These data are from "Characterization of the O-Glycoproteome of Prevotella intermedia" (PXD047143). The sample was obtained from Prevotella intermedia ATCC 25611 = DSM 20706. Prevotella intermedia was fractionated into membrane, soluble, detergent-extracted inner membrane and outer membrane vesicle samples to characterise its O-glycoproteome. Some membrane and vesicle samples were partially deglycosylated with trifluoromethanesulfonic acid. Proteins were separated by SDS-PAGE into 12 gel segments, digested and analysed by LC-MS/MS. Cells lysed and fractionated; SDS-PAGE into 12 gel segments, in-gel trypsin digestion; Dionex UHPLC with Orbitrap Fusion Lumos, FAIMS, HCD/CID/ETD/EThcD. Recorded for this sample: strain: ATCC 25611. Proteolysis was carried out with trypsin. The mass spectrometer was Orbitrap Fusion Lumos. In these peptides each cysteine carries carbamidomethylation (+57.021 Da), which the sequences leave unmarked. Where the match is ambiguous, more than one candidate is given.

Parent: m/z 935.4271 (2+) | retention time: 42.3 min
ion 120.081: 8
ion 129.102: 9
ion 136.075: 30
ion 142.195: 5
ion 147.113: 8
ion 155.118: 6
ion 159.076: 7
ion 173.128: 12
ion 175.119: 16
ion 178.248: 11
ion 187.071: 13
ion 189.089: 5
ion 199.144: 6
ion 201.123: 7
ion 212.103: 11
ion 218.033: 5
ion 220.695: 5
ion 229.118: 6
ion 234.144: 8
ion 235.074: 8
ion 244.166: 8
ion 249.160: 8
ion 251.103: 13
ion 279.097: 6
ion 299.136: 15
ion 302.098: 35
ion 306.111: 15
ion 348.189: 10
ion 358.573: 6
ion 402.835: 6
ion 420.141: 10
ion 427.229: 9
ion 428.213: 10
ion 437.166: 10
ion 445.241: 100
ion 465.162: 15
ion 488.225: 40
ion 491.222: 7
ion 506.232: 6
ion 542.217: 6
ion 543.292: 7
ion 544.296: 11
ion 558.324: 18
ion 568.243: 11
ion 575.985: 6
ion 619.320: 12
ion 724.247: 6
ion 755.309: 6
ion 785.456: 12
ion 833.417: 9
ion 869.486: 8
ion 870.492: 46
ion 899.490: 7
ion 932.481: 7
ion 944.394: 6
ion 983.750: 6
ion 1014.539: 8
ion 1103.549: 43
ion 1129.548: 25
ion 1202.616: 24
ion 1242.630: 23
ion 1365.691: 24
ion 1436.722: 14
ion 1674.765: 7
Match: GEDYYLDDNGGILPNSK
Confidence: 99%
Modified residues: none | Error: -1.7 ppm | Matched intensity: 42% | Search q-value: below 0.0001 | Precursor neutral mass: 1868.840 Da
Peak labels:
* 445.241 = y4
* 302.098 = b3
* 136.075 = imm(Y)
* 1129.548 = y11
* 1242.630 = y12
* 558.324 = y5
* 465.162 = b4
* 299.136 = internal PNS
* 187.071 = b2
* 785.456 = y8
* 348.189 = y3
* 437.166 = a4
* 428.213 = y4-NH3
* 427.229 = y4-H2O
* 129.102 = y1-H2O
* 234.144 = y2
* 147.113 = y1
* 899.490 = y9
* 159.076 = a2